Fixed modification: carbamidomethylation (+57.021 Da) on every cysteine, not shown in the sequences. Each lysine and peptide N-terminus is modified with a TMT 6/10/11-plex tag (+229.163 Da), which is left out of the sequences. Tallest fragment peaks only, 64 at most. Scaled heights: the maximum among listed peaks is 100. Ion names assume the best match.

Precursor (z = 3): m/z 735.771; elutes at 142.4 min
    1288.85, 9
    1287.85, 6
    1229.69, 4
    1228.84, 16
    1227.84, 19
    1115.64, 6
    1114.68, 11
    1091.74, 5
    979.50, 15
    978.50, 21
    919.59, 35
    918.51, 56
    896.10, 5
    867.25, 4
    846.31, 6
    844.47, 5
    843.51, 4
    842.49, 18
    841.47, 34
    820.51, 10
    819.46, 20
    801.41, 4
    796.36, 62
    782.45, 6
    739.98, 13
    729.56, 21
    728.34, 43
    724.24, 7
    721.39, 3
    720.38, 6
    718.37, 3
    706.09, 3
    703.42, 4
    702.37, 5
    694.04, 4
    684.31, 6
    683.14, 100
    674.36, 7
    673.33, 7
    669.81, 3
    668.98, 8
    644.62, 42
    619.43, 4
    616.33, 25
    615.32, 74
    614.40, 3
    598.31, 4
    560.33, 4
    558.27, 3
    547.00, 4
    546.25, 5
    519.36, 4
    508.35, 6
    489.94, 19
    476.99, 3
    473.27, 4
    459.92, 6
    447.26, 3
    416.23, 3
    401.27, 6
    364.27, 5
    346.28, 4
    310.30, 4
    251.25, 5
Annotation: 489.94 (y8++); 546.25 (y9++); 598.31 (y5-NH3+); 614.40 (b9++); 615.32 (y5+); 616.33 (y5+ iso1); 619.43 (b3+); 644.62 (y11++); 683.14 (b10++); 694.04 (y12++); 702.37 (b4-H2O+); 720.38 (b4+); 721.39 (b4+ iso1); 728.34 (y6+); 796.36 (b12++); 801.41 (b5-H2O+); 819.46 (b5+); 820.51 (b5+ iso1); 841.47 (y7+); 842.49 (y7+ iso1); 844.47 (b13++); 918.51 (b6+); 919.59 (b6+ iso1); 978.50 (y8+); 979.50 (y8+ iso1); 1091.74 (y9+); 1114.68 (b8+); 1115.64 (b8+ iso1); 1227.84 (b9+); 1228.84 (b9+ iso1); 1287.85 (y11+)
Call: ELFTVVPVIHLIPTQNR
Estimated confidence: 99%
Also possible: nothing close
PTMs: only the fixed ones
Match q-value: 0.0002
Protein: Dynein heavy chain 1 (PAPYR_1981, A0ABQ8UXC6)
Residues: 4372-4388
Taxon: Paratrimastix pyriformis
Measured neutral mass: 2204.291 Da
Residues whose order the peaks leave open: E1-F3, P7-V8, T14-R17

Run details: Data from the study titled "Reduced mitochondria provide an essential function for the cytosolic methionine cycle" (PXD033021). Sample species: Paratrimastix pyriformis. Experimental condition: material: cells; tmt channels: differential centrifugation subcellular fractions (LOPIT). The proteins had been digested by trypsin. The instrument was Orbitrap Fusion, and the fragmentation method was CID. Low-resolution MS/MS; allow 0.5 m/z on fragment masses.